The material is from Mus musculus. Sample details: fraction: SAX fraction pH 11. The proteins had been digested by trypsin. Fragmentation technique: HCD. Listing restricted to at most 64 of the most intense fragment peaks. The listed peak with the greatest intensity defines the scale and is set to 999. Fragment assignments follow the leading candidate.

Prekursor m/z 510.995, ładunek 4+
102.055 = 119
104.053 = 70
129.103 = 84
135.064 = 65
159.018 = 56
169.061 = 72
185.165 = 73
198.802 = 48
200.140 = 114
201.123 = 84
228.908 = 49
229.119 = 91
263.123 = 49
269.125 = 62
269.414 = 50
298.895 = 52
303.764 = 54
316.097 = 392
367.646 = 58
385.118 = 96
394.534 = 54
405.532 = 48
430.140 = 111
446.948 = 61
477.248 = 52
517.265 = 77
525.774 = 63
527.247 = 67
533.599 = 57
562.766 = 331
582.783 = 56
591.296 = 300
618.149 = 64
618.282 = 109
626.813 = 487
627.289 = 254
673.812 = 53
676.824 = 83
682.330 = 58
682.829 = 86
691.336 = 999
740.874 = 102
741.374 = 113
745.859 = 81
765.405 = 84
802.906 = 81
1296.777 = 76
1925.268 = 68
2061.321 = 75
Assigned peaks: 765.405 -> y7, 525.774 -> y9++, 591.296 -> y10++, 394.534 -> y10+++, 626.813 -> y11++, 691.336 -> y12++, 740.874 -> y13++, 129.103 -> y1-H2O, 517.265 -> y9-NH3++, 582.783 -> y10-NH3++, 682.330 -> y12-H2O++, 682.829 -> y12-NH3++, 169.061 -> b2-H2O, 316.097 -> b3-H2O, 430.140 -> b4-H2O, 102.055 -> a1, 201.123 -> VE-CO internal, 229.119 -> VE internal, 104.053 -> immonium M, 741.374 -> y13++ isotope
Interpretation: EGM[Oxidation]NIVEAMERFGSRNGK - high, 90%
Formula: C83H137N27O29S2
Theoretical neutral mass: 2039.9517 Da
Intensity explained: 59%
Species: Mus musculus
Order taken from the database: E1-I5, E10-R11, F12-K18